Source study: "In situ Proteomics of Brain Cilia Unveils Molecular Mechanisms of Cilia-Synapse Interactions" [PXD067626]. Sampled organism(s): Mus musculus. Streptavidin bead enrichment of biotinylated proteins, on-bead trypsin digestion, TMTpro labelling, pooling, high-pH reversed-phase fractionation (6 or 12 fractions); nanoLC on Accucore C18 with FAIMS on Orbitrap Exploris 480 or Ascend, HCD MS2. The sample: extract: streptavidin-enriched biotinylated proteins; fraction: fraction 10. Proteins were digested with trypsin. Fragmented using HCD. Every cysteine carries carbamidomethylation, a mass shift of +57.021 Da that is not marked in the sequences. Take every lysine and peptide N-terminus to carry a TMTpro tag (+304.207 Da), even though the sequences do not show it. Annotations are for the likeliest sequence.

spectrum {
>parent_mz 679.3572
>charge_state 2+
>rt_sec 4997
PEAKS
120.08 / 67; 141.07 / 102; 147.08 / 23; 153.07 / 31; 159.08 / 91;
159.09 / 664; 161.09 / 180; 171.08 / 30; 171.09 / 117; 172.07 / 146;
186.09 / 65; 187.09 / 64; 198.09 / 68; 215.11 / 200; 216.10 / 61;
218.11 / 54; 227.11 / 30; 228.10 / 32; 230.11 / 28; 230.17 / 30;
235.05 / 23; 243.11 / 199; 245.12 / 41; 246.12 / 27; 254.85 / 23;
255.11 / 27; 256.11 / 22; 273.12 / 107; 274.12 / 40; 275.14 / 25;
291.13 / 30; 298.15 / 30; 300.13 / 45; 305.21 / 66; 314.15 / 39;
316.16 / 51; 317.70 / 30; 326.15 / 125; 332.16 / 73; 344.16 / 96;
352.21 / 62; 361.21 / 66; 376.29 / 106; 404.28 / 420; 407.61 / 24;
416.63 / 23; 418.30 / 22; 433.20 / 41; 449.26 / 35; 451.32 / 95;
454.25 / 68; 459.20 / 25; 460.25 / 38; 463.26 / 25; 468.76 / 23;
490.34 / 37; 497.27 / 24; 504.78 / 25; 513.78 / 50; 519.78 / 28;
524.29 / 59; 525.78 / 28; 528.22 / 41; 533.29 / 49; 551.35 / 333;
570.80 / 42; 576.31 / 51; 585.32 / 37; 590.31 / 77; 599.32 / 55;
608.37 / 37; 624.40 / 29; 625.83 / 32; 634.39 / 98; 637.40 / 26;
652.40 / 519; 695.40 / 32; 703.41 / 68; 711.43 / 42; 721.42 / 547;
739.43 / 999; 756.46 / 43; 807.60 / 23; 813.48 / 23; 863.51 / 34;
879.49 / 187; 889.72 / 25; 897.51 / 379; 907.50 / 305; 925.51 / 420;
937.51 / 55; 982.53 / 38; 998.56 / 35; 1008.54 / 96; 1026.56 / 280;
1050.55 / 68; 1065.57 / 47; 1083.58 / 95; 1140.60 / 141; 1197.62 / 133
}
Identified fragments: 161.09 [y2], 218.11 [y3], 275.14 [y4], 332.16 [y5], 433.20 [y6], 404.28 [b1], 551.35 [b2], 652.40 [b3], 739.43 [b4], 925.51 [b5], 1026.56 [b6], 1083.58 [b7], 1140.60 [b8], 1197.62 [b9], 634.39 [b3-H2O], 721.42 [b4-H2O], 907.50 [b5-H2O], 1008.54 [b6-H2O], 1065.57 [b7-H2O], 376.29 [a1], 624.40 [a3], 711.43 [a4], 897.51 [a5], 998.56 [a6], 141.07 [int. TG-H2O], 159.08 [int. TG], 172.07 [int. GGG], 186.09 [int. GGA], 198.09 [int. TGG-H2O], 216.10 [int. TGG], 243.11 [int. GGGA], 246.12 [int. SW-CO], 256.11 [int. SW-H2O], 273.12 [int. TGGG], 274.12 [int. SW], 120.08 [immonium F], 159.09 [immonium W], 305.21 [cleaved tag]
Potential peptides:
  VFTSWTGGGAA | very high
PTMs: only the fixed ones; Formula: C56[13C]7H93N13[15N]2O18; Matched intensity: 71%; Bonds covered: 9 of 10; From protein: Protease 1 (P15636); Residues: 435-445; Protein's organism: Achromobacter lyticus; Peptide ends: one end was not made by the enzyme